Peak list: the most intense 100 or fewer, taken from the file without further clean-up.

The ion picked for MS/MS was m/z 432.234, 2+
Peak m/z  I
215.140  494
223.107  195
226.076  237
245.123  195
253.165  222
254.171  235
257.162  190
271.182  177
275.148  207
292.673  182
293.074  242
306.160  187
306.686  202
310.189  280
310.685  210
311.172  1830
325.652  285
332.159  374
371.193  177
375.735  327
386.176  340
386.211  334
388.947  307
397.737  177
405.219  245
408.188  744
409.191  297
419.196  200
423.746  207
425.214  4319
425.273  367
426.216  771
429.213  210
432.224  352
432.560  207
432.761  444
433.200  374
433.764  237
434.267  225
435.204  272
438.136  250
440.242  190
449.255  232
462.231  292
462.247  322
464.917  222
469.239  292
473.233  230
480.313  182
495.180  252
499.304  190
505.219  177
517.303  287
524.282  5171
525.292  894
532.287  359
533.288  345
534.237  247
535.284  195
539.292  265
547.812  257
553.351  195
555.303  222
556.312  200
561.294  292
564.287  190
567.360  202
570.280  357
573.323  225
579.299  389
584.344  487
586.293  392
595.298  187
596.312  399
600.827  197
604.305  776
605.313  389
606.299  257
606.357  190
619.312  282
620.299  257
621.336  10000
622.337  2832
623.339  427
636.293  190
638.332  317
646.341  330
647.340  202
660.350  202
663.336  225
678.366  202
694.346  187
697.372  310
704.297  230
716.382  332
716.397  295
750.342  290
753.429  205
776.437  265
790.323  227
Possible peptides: {"ELPVYSR": 0.90}
Mods: none
Chemical formula: C39H62N10O12
Bond coverage: 3 of 6
Measured neutral mass: 862.453 Da
Order not fixed by the main ion series: E1-L2, Y5-R7
Annotation: 425.214 = y3, 524.282 = y4, 621.336 = y5, 311.172 = y5++, 245.123 = y2-NH3, 408.188 = y3-NH3, 604.305 = y5-NH3, 716.397 = y6-H2O, 215.140 = a2, 409.191 = y3-NH3 13C, 426.216 = y3 13C, 605.313 = y5-NH3 13C, 622.337 = y5 13C, 623.339 = y5 13C2

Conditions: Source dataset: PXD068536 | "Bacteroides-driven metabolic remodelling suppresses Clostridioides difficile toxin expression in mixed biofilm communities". Derived from Phocaeicola dorei CL02T00C15. The sample: strain: CL02T00C15; medium: SAB+ broth. Digestion: trypsin. These spectra were measured on timsTOF Pro.